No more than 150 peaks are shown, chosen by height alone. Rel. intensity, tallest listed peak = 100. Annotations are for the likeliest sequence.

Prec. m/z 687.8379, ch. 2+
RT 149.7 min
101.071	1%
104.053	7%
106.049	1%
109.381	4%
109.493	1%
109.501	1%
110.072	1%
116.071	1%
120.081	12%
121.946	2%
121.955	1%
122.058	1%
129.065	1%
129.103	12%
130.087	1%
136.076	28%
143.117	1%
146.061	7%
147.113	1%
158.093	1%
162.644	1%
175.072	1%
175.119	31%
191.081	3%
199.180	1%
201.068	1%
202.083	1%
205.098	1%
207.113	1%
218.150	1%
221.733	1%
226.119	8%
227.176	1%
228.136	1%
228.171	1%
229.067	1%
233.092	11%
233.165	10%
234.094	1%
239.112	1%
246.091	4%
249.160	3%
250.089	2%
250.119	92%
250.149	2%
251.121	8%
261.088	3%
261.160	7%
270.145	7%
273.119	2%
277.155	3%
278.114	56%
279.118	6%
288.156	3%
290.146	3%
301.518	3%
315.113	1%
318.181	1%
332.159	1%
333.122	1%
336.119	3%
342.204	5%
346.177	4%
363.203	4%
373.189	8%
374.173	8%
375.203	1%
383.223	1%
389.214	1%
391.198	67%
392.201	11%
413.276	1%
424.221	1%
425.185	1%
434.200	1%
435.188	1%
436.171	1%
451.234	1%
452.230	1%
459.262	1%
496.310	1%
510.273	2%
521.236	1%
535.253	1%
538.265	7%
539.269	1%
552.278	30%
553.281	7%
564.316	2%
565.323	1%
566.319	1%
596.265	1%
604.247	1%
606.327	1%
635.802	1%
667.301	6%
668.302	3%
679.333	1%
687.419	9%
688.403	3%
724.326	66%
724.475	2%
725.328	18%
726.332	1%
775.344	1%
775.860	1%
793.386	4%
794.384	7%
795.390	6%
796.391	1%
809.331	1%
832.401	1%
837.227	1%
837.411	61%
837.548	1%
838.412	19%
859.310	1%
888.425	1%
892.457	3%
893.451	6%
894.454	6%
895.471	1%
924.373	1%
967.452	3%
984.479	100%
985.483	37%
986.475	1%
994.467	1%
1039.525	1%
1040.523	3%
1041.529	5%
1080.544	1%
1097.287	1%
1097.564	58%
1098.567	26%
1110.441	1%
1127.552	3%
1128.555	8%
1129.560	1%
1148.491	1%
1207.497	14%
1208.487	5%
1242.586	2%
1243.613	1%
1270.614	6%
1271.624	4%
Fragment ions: 175.119 y1 +R | 290.146 y2 +D | 389.214 y3 +V | 552.278 y4 +Y | 667.301 y5 +D | 724.326 y6 +G | 837.411 y7 +L | 984.479 y8 +F | 1097.564 y9 +L | 278.114 b2 +NY | 391.198 b3 +L | 538.265 b4 +F | 158.093 y1-17 | 273.119 y2-17 | 535.253 y4-17 | 967.452 y8-17 | 1080.544 y9-17 | 261.088 b2-17 | 373.189 b3-18 | 374.173 b3-17 | 521.236 b4-17 | 250.119 a2 | 363.203 a3 | 510.273 a4 | 233.165 LF-28 internal | 249.160 YL-28 internal | 261.160 LF internal | 277.155 YL internal | 318.181 FLG internal | 336.119 GDY internal | 424.221 YLF internal | 435.188 GDYV internal | 120.081 immonium F | 136.076 immonium Y | 251.121 a2 iso1 | 279.118 b2 iso1 | 392.201 b3 iso1 | 539.269 b4 iso1 | 553.281 y4 iso1 | 668.302 y5 iso1 | 725.328 y6 iso1 | 726.332 y6 iso2 | 838.412 y7 iso1 | 985.483 y8 iso1 | 1098.567 y9 iso1
Proposed sequence: NYLFLGDYVDR
Posterior probability: 85%
Other possibilities: NYIFLGDYVDR (prob. 15%)
Mass alone cannot separate the I and L versions.
PTMs: none | Formula: C64H91N15O19 | Calculated monoisotopic mass: 1373.6616 Da | Precursor mass error: -0.2 ppm | Bonds covered: 9 of 10 | Precursor neutral mass: 1373.661 Da | Order not fixed by the main ion series: N1-Y2
Probably mixed in: MNSFVNDIFER (2+), giving 246.091 b2 | 333.122 b3 | 451.234 y3 | 564.316 y4 | 793.386 y6 | 892.457 y7 | 1039.525 y8

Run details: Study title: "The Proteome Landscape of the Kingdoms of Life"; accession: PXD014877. Sample conditions: organism: Gallus gallus; fraction: high-pH fraction 7. The digesting enzyme was trypsin. Fragmentation was carried out by HCD, with Q Exactive as the instrument.